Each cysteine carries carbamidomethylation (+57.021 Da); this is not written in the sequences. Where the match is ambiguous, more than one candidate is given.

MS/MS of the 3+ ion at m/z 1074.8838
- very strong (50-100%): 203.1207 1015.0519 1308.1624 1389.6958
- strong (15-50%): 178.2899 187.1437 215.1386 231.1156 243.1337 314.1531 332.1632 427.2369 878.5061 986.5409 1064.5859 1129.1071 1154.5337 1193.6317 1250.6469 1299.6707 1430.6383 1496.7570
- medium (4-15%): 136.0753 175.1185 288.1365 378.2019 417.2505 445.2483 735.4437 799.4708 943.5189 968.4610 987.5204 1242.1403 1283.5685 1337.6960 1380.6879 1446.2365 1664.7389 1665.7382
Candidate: MVTLYDNEEVGSESAQGAQSLLTELILRR (almost certain)
Modifications: none
Theoretical neutral mass: 3221.6238 Da
Intensity explained: 80%
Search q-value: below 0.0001
Precursor neutral mass: 3221.630 Da
Fragment ions: y1 = 175.1185; y13^2 = 735.4437; y14^2 = 799.4708; y16^2 = 878.5061; y18^2 = 986.5409; y19^2 = 1015.0519; y20^2 = 1064.5859; y21^2 = 1129.1071; y22^2 = 1193.6317; y23^2 = 1250.6469; y24^2 = 1308.1624; y25^2 = 1389.6958; y26^2 = 1446.2365; y27^2 = 1496.7570; b2 = 231.1156; b3 = 332.1632; b4 = 445.2483; y23-NH3^2 = 1242.1403; y25-H2O^2 = 1380.6879; b3-H2O = 314.1531; b4-H2O = 427.2369; a2 = 203.1207; a4 = 417.2505; int. TL-CO = 187.1437; int. TL = 215.1386; int. TLY = 378.2019; imm(Y) = 136.0753
Probable co-eluting peptide: IEIESFFEGEDFSETLTR (2+), giving b2 = 243.1337; y8 = 968.4610; y10 = 1154.5337; y11 = 1283.5685; y12 = 1430.6383; y14 = 1664.7389

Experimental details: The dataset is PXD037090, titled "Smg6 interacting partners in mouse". Derived from Mus musculus. The sample: material: chromatoid body from testis; genotype: Smg6 germ-cell conditional knockout (Ngn3-Cre); extract: DDX4 immunoprecipitation (chromatoid body isolation). The proteins were cleaved with trypsin. Recorded with HCD fragmentation (instrument: LTQ Orbitrap Elite).